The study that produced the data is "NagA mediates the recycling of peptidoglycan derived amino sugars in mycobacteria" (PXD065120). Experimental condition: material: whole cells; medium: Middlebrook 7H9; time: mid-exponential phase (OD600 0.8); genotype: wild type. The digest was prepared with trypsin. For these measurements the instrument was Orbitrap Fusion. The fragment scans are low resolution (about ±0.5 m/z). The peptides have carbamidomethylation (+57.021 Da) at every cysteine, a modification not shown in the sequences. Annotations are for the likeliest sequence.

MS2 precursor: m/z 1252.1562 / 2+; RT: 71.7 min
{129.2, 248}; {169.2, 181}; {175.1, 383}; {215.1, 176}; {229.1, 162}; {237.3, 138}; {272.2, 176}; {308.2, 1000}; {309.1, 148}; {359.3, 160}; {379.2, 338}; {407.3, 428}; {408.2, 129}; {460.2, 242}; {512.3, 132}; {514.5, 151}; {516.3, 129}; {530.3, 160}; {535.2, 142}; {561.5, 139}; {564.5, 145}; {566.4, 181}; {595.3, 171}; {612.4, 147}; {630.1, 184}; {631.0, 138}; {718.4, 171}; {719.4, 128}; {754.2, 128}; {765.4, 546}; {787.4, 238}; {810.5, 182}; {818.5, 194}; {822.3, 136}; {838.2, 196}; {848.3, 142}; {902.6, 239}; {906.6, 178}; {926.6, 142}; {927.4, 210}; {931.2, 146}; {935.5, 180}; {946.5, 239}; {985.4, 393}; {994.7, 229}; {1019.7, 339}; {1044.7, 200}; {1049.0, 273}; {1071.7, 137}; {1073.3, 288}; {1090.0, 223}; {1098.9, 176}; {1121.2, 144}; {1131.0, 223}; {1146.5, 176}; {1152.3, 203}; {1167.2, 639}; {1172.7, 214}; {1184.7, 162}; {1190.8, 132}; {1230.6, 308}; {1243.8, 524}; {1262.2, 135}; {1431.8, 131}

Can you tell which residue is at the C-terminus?
Arginine, R.

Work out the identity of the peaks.
175.1 y1 +R
359.3 y3 +LA
460.2 y4 +T
818.5 y7 +TAW
946.5 y8 +Q
1172.7 y10 +LI
1431.8 y13 +GSD
927.4 y17(2+)
985.4 y18(2+) +D
1049.0 y19(2+) +K
1098.9 y20(2+) +V
1167.2 y21(2+) +H
308.2 b3 +AVH
407.3 b4 +V
535.2 b5 +K
765.4 b7 +DD
822.3 b8 +G
935.5 b9 +L
229.1 y2-NH3
379.2 a4
408.2 b4 13C

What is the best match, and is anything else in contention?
{"AVHVKDDGLHGSDLIQTAWTLAR": "near certain"}

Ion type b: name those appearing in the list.
b3, b4, b5, b7, b8 and b9.

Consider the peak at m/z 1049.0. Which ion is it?
The peak at m/z 1049.0 comes from y19(2+), that is, the last 19 residues (KDDGLHGSDLIQTAWTLAR), charge 2+.